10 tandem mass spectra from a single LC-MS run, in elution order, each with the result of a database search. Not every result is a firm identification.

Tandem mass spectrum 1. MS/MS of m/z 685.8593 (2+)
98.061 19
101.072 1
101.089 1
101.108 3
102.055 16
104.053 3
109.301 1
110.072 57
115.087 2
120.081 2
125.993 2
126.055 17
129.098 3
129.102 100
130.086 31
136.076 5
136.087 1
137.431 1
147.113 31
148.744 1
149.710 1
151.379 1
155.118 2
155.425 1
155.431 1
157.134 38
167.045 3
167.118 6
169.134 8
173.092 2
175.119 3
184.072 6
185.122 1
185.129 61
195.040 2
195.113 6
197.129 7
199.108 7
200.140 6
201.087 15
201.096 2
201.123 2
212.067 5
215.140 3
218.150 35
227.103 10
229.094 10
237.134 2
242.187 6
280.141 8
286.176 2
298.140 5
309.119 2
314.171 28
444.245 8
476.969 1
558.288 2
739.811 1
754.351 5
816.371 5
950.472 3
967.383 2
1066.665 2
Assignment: IAELKEENPEAK (confidence 0.70)
What each peak is:
98.061 19 ?
101.072 1 ?
101.089 1 ?
101.108 3 immonium K
102.055 16 immonium E
104.053 3 ?
109.301 1 ?
110.072 57 ?
115.087 2 ?
120.081 2 ?
125.993 2 ?
126.055 17 ?
129.098 3 ?
129.102 100 y1-H2O
130.086 31 y1-NH3
136.076 5 ?
136.087 1 ?
137.431 1 ?
147.113 31 y1
148.744 1 ?
149.710 1 ?
151.379 1 ?
155.118 2 ?
155.425 1 ?
155.431 1 ?
157.134 38 a2
167.045 3 ?
167.118 6 b2-H2O
169.134 8 ?
173.092 2 ?
175.119 3 ?
184.072 6 ?
185.122 1 ?
185.129 61 b2
195.040 2 ?
195.113 6 ?
197.129 7 ?
199.108 7 ?
200.140 6 y2-H2O
201.087 15 ?
201.096 2 ?
201.123 2 y2-NH3
212.067 5 ?
215.140 3 ?
218.150 35 y2
227.103 10 ?
229.094 10 ?
237.134 2 ?
242.187 6 ?
280.141 8 ?
286.176 2 a3
298.140 5 int(PEA)
309.119 2 ?
314.171 28 b3
444.245 8 y4
476.969 1 ?
558.288 2 y5
739.811 1 ?
754.351 5 ?
816.371 5 y7
950.472 3 ?
967.383 2 ?
1066.665 2 ?

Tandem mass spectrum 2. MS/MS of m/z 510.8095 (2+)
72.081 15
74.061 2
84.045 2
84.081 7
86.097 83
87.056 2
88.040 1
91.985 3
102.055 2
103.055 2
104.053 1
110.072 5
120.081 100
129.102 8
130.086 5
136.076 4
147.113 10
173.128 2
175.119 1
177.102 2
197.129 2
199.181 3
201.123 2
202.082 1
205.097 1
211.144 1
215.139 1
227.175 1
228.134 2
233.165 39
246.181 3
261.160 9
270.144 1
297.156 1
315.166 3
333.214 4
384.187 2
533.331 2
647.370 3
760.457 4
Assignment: unknown

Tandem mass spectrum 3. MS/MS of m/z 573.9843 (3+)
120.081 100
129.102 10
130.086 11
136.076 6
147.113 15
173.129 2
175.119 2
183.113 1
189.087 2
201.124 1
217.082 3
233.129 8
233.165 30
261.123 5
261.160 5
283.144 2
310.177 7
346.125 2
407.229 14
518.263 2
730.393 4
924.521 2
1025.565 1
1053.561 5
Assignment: FLSEEVRPLLEPYK (confidence 0.90)
Share of listed intensity explained: 95%
Cleavages seen: 4 of 13
Residues the ladder does not order: F1-L2, S3-E11
What each peak is:
120.081 100 immonium F
129.102 10 y1-H2O
130.086 11 y1-NH3
136.076 6 immonium Y
147.113 15 y1
173.129 2 int(LS-CO)
175.119 2 ?
183.113 1 int(LS-H2O)
189.087 2 int(SE-CO)
201.124 1 int(LS)
217.082 3 int(SE)
233.129 8 int(PY-CO)
233.165 30 a2
261.123 5 int(PY)
261.160 5 b2
283.144 2 ?
310.177 7 y2
346.125 2 int(SEE)
407.229 14 y3
518.263 2 y4-H2O
730.393 4 y12++
924.521 2 ?
1025.565 1 ?
1053.561 5 ?

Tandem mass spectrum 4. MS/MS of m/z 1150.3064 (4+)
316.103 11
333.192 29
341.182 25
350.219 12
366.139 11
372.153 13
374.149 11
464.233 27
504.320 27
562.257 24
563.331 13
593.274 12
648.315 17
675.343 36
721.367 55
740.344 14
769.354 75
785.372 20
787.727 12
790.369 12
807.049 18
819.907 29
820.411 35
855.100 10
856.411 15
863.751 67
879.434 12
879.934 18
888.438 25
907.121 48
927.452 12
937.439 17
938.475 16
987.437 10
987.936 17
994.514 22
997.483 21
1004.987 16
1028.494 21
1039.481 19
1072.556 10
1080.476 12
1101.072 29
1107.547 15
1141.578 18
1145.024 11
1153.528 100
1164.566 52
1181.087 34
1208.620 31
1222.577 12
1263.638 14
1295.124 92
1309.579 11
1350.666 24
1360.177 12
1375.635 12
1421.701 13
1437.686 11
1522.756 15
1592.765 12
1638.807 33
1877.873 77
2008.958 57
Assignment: none found

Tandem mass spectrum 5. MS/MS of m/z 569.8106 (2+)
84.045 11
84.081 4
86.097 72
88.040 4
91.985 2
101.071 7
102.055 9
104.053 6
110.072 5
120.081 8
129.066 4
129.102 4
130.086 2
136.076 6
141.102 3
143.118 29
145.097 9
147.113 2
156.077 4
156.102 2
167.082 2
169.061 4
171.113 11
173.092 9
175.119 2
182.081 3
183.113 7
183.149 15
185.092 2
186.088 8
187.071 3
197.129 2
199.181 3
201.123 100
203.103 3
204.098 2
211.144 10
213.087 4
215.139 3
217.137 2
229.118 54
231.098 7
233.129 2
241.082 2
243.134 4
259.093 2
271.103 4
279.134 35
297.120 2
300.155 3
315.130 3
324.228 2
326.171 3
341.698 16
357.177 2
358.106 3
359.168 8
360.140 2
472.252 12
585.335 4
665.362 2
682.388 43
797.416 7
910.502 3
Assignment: no peptide assigned

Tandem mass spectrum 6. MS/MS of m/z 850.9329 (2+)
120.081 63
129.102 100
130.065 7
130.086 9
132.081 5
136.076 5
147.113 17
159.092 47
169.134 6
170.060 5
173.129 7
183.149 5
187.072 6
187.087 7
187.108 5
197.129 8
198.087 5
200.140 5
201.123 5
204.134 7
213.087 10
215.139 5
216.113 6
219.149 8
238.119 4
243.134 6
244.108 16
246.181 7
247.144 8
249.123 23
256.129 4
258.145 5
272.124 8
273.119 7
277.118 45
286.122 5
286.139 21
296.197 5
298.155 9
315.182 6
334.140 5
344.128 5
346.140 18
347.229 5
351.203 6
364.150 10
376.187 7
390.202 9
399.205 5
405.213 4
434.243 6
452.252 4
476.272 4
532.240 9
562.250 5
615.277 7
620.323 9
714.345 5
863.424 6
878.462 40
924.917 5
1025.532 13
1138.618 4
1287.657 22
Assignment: no peptide assigned

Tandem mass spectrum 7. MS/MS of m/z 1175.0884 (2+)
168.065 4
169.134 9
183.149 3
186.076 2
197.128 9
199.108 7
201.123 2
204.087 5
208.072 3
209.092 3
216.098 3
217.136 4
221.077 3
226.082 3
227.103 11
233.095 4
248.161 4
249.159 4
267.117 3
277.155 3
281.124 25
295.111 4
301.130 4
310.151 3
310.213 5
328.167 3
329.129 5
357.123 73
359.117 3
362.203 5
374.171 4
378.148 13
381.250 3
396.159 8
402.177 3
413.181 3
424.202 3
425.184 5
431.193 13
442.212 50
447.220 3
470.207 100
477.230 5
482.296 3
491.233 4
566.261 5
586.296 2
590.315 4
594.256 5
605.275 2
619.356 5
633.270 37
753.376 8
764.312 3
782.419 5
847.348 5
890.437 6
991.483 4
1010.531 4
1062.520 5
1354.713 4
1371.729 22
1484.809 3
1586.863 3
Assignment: none found

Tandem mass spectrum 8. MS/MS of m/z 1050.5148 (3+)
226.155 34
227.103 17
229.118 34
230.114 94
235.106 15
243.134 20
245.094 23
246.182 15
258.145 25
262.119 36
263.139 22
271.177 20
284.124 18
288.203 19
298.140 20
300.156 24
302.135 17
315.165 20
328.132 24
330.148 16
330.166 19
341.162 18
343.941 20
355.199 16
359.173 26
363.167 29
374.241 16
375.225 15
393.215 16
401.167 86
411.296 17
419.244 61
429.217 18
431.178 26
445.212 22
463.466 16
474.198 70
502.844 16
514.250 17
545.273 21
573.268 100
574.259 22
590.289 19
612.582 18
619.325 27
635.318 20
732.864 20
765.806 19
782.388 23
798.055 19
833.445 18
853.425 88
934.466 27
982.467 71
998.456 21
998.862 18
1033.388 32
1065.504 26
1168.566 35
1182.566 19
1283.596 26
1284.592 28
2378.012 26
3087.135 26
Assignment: QTFNVDTFKPM(ox)TVEIVDSVEAYAEMLR (confidence 0.90)
Share of listed intensity explained: 48%
Cleavages seen: 10 of 26
Residues the ladder does not order: Q1-T2, F3-V5, D6-V16, S18-V19, A23-E24, L26-R27
What each peak is:
226.155 34 ?
227.103 17 ?
229.118 34 ?
230.114 94 b2
235.106 15 ?
243.134 20 ?
245.094 23 ?
246.182 15 ?
258.145 25 ?
262.119 36 ?
263.139 22 ?
271.177 20 y2-NH3
284.124 18 int(VDS-H2O)
288.203 19 y2
298.140 20 ?
300.156 24 int(VEA)
302.135 17 int(VDS)
315.165 20 ?
328.132 24 ?
330.148 16 ?
330.166 19 int(TVE)
341.162 18 ?
343.941 20 ?
355.199 16 ?
359.173 26 b3-H2O
363.167 29 int(TFN)
374.241 16 ?
375.225 15 ?
393.215 16 ?
401.167 86 ?
411.296 17 ?
419.244 61 y3
429.217 18 ?
431.178 26 int(DSVE)
445.212 22 int(PM(ox)TV)
463.466 16 ?
474.198 70 b4-NH3
502.844 16 ?
514.250 17 ?
545.273 21 ?
573.268 100 b5-NH3
574.259 22 ?
590.289 19 b5
612.582 18 ?
619.325 27 y5
635.318 20 ?
732.864 20 ?
765.806 19 ?
782.388 23 y6
798.055 19 ?
833.445 18 ?
853.425 88 y7
934.466 27 ?
982.467 71 y8
998.456 21 ?
998.862 18 ?
1033.388 32 ?
1065.504 26 ?
1168.566 35 y10
1182.566 19 ?
1283.596 26 y11
1284.592 28 y11 iso1
2378.012 26 ?
3087.135 26 ?

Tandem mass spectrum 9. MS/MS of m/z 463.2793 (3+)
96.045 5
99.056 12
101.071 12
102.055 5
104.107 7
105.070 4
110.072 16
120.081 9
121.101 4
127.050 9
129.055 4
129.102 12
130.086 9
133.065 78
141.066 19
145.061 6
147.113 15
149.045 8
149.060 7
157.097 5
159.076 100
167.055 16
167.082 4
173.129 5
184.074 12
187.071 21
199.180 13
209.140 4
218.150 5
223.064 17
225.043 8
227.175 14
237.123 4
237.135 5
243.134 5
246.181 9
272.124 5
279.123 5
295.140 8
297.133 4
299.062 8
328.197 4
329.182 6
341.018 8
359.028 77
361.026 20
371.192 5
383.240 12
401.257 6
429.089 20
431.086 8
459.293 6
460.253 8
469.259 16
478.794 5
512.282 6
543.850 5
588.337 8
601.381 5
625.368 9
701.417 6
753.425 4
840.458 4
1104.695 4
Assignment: unassigned

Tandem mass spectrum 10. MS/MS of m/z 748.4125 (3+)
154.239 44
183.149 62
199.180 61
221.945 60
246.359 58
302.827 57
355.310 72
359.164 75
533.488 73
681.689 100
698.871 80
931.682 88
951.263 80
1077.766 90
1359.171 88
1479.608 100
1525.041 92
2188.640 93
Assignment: no confident match

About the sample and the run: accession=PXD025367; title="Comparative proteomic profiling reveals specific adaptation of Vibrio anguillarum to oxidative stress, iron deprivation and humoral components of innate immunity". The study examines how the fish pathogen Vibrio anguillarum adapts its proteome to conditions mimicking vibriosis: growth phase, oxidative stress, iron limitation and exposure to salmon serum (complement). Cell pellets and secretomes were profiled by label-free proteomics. Cultures in LB with 2% salt (LBs20) at 25°C harvested at several OD600 values or grown in M9va with salmon serum; pellet and secretome separated, bead homogenization, TCA precipitation, trypsin digestion, nanoLC-MS/MS on Ultimate 3000 with Q Exactive. Sample conditions: organism: Vibrio anguillarum. enzyme=trypsin. Spectra from Q Exactive, fragmentation method HCD.